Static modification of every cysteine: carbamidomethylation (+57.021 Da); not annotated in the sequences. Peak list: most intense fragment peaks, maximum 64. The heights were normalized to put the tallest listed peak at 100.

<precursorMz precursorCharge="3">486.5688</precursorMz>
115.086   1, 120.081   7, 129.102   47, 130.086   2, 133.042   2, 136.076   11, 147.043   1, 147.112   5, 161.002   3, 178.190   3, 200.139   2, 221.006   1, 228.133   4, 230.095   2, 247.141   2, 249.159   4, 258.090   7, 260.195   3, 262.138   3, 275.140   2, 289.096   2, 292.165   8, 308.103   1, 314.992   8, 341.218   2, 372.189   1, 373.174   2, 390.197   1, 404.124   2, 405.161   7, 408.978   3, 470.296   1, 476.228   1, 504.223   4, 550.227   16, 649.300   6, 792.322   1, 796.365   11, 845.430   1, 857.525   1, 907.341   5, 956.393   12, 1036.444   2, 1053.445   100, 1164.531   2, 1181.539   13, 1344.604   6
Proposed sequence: IYKPCFVCQDK (high)
PTMs: only the fixed ones
Precursor mass error: +0.2 ppm
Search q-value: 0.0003
Neutral mass: 1456.685 Da
Peak labels: y8 (1053.445) | y1-18 (129.102) | y4 (550.227) | y9 (1181.539) | y7 (956.393) | y6 (796.365) | imm. Y (136.076) | internal YK (292.165) | internal PCF (405.161) | internal PC (258.090) | imm. F (120.081) | y5 (649.300) | y10 (1344.604) | y1 (147.112) | a2 (249.159) | internal PCFV (504.223) | y2 (262.138) | y3-17 (373.174) | internal CQ (289.096) | internal PC-28 (230.095) | internal FV (247.141) | y1-17 (130.086) | internal CQD (404.124) | imm. C(cam) (133.042) | y3-18 (372.189) | internal CF (308.103) | y3 (390.197)

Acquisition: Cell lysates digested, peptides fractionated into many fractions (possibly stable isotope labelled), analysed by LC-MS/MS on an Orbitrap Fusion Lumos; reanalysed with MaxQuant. Conditions of this sample: material: cells. Digestion enzyme: trypsin. Instrument: Orbitrap Fusion Lumos.